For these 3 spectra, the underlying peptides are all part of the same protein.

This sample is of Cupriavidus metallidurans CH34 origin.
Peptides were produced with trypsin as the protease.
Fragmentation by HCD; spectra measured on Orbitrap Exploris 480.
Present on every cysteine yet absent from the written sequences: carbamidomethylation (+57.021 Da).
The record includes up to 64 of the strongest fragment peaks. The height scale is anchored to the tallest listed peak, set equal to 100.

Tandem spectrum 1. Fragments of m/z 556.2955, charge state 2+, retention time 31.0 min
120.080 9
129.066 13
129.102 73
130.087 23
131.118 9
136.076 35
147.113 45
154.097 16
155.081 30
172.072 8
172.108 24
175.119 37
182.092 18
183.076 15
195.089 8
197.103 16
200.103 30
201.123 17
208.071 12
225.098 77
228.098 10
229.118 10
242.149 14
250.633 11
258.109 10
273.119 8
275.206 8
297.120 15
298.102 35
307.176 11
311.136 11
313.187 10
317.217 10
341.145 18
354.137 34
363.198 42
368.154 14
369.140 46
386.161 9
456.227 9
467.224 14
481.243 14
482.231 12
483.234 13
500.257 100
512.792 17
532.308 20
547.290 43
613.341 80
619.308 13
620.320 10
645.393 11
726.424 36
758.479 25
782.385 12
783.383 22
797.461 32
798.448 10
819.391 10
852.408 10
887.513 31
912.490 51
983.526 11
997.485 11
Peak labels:
175.119,y1
363.198,y3
500.257,y4
613.341,y5
307.176,y5(2+)
726.424,y6
797.461,y7
912.490,y8
983.526,y9
200.103,b2
483.234,y4-NH3
182.092,b2-H2O
183.076,b2-NH3
297.120,b3-H2O
298.102,b3-NH3
368.154,b4-H2O
369.140,b4-NH3
481.243,b5-H2O
819.391,b8-NH3
172.108,a2
547.290,prec-H2O(2+)
197.103,HS-CO internal
225.098,HS internal
258.109,ADA internal
Candidate sequences: {"QADALIHSTR": "near certain"}

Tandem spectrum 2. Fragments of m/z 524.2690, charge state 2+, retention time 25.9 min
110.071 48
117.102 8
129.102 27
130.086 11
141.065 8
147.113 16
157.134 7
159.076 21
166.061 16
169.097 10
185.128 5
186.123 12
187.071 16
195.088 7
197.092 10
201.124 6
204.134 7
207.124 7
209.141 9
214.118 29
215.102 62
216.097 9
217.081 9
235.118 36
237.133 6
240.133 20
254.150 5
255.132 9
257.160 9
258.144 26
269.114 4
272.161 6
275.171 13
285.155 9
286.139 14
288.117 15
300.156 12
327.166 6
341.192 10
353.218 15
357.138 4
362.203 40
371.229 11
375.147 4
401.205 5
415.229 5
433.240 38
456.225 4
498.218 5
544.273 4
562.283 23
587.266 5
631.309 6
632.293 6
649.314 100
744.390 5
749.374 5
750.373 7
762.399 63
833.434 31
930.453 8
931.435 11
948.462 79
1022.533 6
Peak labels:
147.113,y1
275.171,y2
362.203,y3
433.240,y4
562.283,y5
649.314,y6
762.399,y7
833.434,y8
948.462,y9
215.102,b2
286.139,b3
129.102,y1-H2O
130.086,y1-NH3
257.160,y2-H2O
415.229,y4-H2O
544.273,y5-H2O
631.309,y6-H2O
632.293,y6-NH3
744.390,y7-H2O
930.453,y9-H2O
931.435,y9-NH3
197.092,b2-H2O
269.114,b3-NH3
258.144,a3
141.065,AS-H2O internal
157.134,AL-CO internal
159.076,AS internal
185.128,AL internal
187.071,N(+0.98)A internal
201.124,LS internal
216.097,SQ internal
217.081,SE internal
254.150,ALS-H2O internal
272.161,ALS internal
288.117,SEA internal
300.156,N(+0.98)AL internal
375.147,SEAS internal
401.205,ALSE internal
Candidate sequences: {"VN(+0.98)ALSEASQK": "near certain"}

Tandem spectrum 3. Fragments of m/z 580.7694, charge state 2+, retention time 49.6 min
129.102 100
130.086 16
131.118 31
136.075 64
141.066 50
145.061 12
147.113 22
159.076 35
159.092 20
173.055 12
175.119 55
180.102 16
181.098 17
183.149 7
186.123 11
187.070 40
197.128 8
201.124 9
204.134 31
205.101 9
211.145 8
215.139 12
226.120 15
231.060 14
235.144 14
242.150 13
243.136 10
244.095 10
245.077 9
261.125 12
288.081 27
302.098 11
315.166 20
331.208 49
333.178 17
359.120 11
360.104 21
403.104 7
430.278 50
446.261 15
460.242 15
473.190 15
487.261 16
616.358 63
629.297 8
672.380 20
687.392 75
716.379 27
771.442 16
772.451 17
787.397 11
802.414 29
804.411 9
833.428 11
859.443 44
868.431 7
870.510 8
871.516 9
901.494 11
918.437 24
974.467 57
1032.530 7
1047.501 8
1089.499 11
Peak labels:
175.119,y1
331.208,y3
430.278,y4
616.358,y5
687.392,y6
802.414,y7
859.443,y8
974.467,y9
1089.499,y10
187.070,b2
302.098,b3
359.120,b4
159.076,a2
244.095,GDA internal
288.081,DN(+0.98)G internal
159.092,immonium W
Candidate sequences: {"ADN(+0.98)GDAWVGVR": "near certain"}

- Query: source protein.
  Chaperone protein DnaK (dnaK, O33522).

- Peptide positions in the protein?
  ADNGDAWVGVR (96-106), QADALIHSTR (539-548), VNALSEASQK (589-598).

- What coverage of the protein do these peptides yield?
  31 of the 648 residues, or 5%.